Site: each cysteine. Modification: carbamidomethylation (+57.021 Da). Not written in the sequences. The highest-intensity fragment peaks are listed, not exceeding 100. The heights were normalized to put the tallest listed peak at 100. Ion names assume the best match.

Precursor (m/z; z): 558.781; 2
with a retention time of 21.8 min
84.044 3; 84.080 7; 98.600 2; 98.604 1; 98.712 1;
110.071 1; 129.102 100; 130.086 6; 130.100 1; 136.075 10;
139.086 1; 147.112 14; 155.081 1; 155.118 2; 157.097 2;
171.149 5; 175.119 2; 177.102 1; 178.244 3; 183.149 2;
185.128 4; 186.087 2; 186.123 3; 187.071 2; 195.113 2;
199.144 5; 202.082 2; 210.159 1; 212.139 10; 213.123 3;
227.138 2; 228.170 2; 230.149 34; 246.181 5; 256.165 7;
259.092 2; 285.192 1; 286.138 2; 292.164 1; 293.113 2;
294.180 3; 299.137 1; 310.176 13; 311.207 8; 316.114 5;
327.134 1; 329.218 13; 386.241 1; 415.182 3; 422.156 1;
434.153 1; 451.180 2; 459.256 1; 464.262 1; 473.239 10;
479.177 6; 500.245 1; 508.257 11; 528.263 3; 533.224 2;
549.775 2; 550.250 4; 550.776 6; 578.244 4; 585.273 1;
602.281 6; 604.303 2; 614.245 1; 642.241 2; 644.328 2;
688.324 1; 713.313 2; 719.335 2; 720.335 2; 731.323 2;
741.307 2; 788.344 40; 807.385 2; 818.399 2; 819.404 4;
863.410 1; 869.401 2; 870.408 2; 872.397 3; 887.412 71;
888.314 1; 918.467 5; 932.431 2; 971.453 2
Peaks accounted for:
147.11 y1
310.18 y2
473.24 y3
602.28 y4
731.32 y5
788.34 y6
887.41 y7
508.26 y8++
230.15 b2
329.22 b3
386.24 b4
644.33 b6
807.39 b7
129.10 y1-H2O
130.09 y1-NH3
292.16 y2-H2O
713.31 y5-H2O
869.40 y7-H2O
212.14 b2-H2O
213.12 b2-NH3
311.21 b3-H2O
549.78 prec-H2O++
157.10 internal VG
187.07 internal GE
228.17 internal KV
259.09 internal EE
285.19 internal KVG
286.14 internal VGE
293.11 internal EY
299.14 internal YY-CO
316.11 internal GEE
327.13 internal YY
415.18 internal VGEE
422.16 internal EEY
479.18 internal GEEY
84.04 imm. E-H2O
84.08 imm. K-NH3
136.08 imm. Y
Match: TKVGEEYYK [99%]
Modified residues: none
Formula: C51H77N11O17
Theoretical neutral mass: 1115.5499 Da
Matched intensity: 77%
Observed mass: 1115.547 Da
Residues whose order the peaks leave open: none

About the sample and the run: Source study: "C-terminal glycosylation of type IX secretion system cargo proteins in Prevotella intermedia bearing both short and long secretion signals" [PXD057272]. organism=Prevotella intermedia ATCC 25611 = DSM 20706. Recorded for this sample: strain: ATCC 25611; medium: brain-heart infusion and tryptic soy broth with hemin, vitamin K and cysteine; time: 24 h growth. The proteins had been digested by trypsin. Fragment spectra were generated by HCD and measured on Orbitrap Fusion Lumos.